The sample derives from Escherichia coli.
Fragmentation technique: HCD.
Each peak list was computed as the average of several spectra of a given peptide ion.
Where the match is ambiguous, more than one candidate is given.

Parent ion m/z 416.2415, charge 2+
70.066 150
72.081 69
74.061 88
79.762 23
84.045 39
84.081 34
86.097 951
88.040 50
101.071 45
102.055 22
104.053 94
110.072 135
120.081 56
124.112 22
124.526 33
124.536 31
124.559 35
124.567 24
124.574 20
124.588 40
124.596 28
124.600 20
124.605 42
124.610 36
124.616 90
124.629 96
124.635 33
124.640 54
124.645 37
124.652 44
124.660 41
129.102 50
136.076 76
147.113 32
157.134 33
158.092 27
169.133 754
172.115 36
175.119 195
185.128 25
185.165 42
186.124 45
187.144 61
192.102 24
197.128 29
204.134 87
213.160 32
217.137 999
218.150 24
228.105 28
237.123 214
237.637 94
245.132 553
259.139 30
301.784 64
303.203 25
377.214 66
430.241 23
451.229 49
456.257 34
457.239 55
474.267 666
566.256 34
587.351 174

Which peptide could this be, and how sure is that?
LMLPTTR
Conf.: very strong, 98%
Alternative assignments: none

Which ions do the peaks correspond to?
175.119 (y1), 377.214 (y3), 474.267 (y4), 237.637 (y4 2+), 587.351 (y5), 245.132 (b2), 158.092 (y1-NH3), 259.139 (y2-NH3), 456.257 (y4-H2O), 457.239 (y4-NH3), 217.137 (a2), 70.066 (immonium P), 74.061 (immonium T), 86.097 (immonium L/I), 104.053 (immonium M)